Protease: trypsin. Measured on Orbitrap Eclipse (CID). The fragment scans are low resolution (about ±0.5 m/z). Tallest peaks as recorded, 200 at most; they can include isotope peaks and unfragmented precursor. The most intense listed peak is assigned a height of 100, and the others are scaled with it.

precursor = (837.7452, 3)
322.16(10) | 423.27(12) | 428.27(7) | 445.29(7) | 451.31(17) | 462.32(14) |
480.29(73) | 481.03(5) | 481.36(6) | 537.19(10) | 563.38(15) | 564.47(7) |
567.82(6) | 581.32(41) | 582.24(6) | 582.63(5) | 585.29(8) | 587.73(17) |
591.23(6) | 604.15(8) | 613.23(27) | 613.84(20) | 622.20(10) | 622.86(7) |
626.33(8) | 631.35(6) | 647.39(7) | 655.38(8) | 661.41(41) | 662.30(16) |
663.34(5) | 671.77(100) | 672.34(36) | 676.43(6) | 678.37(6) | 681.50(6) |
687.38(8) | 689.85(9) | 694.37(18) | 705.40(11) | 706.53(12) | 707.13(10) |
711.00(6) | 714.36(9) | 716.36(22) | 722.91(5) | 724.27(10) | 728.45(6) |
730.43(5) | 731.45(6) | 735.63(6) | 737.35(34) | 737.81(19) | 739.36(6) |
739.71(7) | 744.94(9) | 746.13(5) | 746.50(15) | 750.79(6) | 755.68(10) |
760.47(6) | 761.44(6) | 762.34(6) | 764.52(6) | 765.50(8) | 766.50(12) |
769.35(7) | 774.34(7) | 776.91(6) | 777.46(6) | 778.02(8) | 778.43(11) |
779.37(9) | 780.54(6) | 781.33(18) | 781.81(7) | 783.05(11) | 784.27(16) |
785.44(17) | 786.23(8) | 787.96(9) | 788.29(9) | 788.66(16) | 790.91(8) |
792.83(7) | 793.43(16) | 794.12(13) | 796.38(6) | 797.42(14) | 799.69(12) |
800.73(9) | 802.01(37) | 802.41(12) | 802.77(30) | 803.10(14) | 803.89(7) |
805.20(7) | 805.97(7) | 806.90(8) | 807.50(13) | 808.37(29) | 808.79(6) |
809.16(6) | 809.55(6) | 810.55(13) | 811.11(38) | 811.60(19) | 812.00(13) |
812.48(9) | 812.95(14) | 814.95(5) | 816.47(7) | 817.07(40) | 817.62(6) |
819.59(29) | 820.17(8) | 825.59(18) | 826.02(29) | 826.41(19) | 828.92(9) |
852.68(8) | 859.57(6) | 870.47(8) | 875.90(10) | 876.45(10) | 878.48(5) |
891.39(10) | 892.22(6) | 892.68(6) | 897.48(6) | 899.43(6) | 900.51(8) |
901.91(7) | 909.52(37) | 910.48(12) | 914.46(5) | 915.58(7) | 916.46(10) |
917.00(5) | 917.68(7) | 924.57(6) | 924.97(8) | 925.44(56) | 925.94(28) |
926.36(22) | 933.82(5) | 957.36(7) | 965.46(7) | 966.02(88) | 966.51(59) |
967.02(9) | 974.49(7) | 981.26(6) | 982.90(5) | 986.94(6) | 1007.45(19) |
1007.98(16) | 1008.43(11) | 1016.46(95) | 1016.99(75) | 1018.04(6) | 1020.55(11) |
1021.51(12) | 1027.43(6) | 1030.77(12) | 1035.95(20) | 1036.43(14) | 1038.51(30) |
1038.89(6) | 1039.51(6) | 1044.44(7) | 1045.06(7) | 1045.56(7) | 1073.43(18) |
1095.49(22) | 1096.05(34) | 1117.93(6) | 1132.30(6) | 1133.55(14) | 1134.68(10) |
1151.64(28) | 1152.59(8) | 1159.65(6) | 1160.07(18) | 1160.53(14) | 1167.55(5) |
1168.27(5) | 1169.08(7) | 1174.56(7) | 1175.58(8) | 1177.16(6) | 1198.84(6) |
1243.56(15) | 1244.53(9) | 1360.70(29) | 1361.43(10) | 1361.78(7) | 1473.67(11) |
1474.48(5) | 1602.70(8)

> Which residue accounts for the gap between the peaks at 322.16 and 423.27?
For a gap of 101.11, the match is threonine (T), with residue mass 101.05.

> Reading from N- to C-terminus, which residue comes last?
Arginine (R)

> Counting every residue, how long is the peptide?
19 residues.

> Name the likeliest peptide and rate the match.
[TMTpro]-M[Oxidation]TEEDFTSVLETNLTGTFR
Certainty: confident, 99%

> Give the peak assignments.
mz,ion
671.77,b9-H2O^2
1016.46,b15^2
966.02,b14^2
480.29,y4
581.32,y5
909.52,y8
802.01,b11^2
737.35,b10^2
1038.51,y9
1360.70,b9
808.37,y7
1151.64,y10
1095.49,b17^2
1073.43,b6
694.37,y6
793.43,y14^2 or b4-H2O
1243.56,b8-H2O
423.27,y3
1021.51,y9-NH3 or y18-H2O^2
910.48,y8 iso1
1030.77,y18^2
1473.67,b10
322.16,y2
1244.53,b8-H2O iso1
852.68,b12^2
626.33,y11^2
1152.59,y10 iso1
1602.70,b11
1174.56,b7
915.58,y16^2
582.24,y5 iso1
676.43,y6-H2O
1474.48,b10 iso1

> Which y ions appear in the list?
y2, y3, y4, y5, y6, y7, y8, y9, y10, y11, y16 and y18.

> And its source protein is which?
3-oxoacyl-[acyl-carrier-protein] reductase (KY5_1720c, A0A291Q5D0), residues 92 to 110.